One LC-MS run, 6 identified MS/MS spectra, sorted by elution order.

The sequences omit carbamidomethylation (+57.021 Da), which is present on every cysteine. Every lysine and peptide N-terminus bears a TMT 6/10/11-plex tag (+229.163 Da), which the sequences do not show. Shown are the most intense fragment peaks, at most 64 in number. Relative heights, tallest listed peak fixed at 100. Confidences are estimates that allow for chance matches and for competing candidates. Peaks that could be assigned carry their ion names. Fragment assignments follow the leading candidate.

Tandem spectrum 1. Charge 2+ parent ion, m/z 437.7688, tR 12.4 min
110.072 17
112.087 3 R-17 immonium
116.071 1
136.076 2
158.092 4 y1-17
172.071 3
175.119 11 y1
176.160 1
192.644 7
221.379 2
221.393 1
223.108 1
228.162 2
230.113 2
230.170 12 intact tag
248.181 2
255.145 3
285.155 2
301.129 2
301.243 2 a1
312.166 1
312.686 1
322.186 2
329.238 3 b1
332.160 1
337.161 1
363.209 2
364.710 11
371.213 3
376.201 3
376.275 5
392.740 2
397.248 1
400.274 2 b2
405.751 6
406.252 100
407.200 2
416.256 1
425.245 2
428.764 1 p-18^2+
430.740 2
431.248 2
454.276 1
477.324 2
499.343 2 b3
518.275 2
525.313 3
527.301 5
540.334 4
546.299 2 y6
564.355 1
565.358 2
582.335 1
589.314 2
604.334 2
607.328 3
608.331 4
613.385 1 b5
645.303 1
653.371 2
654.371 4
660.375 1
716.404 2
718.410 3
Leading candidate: VAVGGSR
Reliability: 0.90

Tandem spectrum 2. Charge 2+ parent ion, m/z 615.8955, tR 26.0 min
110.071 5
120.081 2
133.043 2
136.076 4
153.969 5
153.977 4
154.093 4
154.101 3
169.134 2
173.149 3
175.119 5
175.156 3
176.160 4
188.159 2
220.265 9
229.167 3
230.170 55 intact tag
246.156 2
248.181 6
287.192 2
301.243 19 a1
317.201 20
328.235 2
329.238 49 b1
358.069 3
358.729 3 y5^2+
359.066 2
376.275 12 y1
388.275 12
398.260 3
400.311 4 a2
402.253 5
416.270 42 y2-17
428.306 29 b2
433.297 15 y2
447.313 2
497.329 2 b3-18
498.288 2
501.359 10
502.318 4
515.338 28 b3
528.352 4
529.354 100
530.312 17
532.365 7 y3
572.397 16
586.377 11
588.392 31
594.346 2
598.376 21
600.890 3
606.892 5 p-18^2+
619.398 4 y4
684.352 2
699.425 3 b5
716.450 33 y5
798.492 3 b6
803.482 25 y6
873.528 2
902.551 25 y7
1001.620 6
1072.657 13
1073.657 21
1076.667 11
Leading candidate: VVSPSVGK
Reliability: 0.99

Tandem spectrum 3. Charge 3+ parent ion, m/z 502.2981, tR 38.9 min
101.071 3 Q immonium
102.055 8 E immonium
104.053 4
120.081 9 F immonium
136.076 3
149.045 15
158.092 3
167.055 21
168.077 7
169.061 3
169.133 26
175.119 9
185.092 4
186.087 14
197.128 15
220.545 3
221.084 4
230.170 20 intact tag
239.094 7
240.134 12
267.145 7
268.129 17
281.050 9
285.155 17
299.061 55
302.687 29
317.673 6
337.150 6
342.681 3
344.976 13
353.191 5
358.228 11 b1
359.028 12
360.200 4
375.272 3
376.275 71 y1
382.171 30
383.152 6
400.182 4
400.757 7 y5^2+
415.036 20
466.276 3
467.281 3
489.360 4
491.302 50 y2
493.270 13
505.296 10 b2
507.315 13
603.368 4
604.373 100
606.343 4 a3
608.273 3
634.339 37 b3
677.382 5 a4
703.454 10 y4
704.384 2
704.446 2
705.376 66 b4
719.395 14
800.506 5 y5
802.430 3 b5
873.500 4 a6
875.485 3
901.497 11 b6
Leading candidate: QFEAPVLDK
Reliability: 0.99

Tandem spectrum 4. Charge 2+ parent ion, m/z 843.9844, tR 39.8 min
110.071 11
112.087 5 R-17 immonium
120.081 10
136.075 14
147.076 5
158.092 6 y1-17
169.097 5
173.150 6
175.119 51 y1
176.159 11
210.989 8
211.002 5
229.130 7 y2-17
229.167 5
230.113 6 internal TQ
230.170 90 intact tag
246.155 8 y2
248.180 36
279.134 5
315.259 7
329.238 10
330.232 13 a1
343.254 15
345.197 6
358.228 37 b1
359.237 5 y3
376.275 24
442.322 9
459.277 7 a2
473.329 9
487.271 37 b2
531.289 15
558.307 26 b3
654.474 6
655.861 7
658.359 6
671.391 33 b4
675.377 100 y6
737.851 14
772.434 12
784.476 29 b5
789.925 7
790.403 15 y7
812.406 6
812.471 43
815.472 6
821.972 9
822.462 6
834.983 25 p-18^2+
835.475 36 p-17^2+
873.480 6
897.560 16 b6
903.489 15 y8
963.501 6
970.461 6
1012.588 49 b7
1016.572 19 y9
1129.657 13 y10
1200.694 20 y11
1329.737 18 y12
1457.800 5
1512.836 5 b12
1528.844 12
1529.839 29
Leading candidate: QEALLLDTQSIAR
Reliability: 0.99

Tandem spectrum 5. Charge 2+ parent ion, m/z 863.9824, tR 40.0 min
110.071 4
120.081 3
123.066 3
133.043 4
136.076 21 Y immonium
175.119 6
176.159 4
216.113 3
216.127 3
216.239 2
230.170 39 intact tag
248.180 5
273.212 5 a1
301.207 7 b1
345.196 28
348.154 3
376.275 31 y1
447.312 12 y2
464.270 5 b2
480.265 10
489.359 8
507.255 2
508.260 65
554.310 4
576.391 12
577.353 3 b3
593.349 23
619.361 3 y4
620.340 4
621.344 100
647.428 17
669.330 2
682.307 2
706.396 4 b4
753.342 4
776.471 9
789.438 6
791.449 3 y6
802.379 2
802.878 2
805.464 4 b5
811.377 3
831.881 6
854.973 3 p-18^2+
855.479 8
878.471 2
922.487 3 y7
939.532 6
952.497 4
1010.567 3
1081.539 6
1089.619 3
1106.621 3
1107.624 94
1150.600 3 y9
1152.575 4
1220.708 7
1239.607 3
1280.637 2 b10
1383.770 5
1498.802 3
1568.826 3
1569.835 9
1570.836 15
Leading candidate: AYIEVMTAGDAK
Reliability: 0.90

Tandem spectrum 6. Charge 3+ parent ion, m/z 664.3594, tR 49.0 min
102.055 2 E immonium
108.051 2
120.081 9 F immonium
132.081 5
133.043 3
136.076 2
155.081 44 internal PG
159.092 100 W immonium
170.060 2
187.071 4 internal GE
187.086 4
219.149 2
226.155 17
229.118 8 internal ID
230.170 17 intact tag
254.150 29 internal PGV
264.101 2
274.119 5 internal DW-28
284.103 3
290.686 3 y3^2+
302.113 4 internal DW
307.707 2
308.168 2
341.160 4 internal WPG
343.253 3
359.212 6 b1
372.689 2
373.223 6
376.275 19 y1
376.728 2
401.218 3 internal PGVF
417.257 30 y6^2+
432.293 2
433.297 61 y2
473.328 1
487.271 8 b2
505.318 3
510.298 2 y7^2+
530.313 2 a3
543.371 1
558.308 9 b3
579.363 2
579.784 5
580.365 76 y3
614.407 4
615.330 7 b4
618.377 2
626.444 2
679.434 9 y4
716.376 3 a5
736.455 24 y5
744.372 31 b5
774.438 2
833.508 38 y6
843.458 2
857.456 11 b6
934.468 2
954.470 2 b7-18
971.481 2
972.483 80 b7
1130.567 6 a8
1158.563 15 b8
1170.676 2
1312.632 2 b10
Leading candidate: EQAGEIDWPGVFGK
Reliability: 0.99

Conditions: Sampled organism(s): Oceanidesulfovibrio marinus. The sample: run type: fraction series; strain: CS1; material: cells. Protein digestion was performed with trypsin. MS instrument: Q Exactive Plus | fragmentation: HCD.